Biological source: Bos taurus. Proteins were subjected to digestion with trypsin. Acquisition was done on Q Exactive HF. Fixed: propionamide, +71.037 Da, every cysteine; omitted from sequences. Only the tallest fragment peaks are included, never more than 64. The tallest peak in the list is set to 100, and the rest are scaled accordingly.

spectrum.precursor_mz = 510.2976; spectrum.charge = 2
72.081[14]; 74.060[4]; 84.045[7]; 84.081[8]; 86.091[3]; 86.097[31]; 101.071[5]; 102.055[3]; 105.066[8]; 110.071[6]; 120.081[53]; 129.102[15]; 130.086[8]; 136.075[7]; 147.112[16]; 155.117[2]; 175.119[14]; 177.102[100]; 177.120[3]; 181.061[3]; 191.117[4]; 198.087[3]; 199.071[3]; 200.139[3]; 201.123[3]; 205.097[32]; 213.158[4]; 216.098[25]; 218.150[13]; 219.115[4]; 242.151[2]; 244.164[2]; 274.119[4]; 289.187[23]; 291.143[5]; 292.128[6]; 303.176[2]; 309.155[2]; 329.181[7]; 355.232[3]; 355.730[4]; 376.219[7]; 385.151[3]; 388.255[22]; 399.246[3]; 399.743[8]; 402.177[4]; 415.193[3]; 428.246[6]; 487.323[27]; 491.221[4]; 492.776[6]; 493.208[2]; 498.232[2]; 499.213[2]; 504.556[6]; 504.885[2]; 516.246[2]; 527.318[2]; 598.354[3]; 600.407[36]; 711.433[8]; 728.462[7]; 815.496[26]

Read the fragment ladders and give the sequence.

The precursor's neutral mass is 1018.581 Da, given m/z 510.2976 and charge 2+.

y ions: C-terminus first, starting mass water plus a proton (19.018):
y1 147.112: +128.094 = K
y2 218.150: +71.038 = A
y3 289.187: +71.037 = A
y4 388.255: +99.068 = V
y5 487.323: +99.068 = V
y6 600.407: +113.084 = L/I
y7 728.462: +128.055 = Q
y8 815.496: +87.034 = S
Delta mass, final y ion to intact peptide (MH+): 204.09 = a gap that may be F + G (this step gives no order)

b series, N-terminal residue first, counted from a proton (1.007):
b2 205.097: +204.090 = a gap that may be F + G (this step gives no order)
b3 292.128: +87.031 = S

The steps fix (204.090 Da)SQLVVAAK, where a mass stands for residues that they leave open. Mass does not tell L from I, so L stands for either.

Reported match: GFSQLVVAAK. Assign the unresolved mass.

204.090: GF, 204.090 by calculation
Its calculated mass is 1018.581 Da, and the precursor gives 1018.581.

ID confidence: 99%
Peak labels: 177.102 a2, 120.081 F immonium, 600.407 y6, 205.097 b2, 86.097 L/I immonium, 487.323 y5, 815.496 y8, 216.098 int SQ, 289.187 y3, 388.255 y4, 147.112 y1, 129.102 y1-H2O, 72.081 V immonium, 218.150 y2, 84.081 K-NH3 immonium, 130.086 y1-NH3, 711.433 y7-NH3, 399.743 y8-NH3++, 329.181 int SQL, 728.462 y7, 84.045 Q-NH3 immonium, 428.246 int SQLV, 292.128 b3, 101.071 Q immonium, 402.177 b4-H2O, 274.119 b3-H2O, 213.158 int LV, 399.246 y8-H2O++, 198.087 int SQ-H2O, 201.123 y2-NH3, 200.139 y2-H2O, 242.151 int QL, 244.164 y5++, 516.246 b5-NH3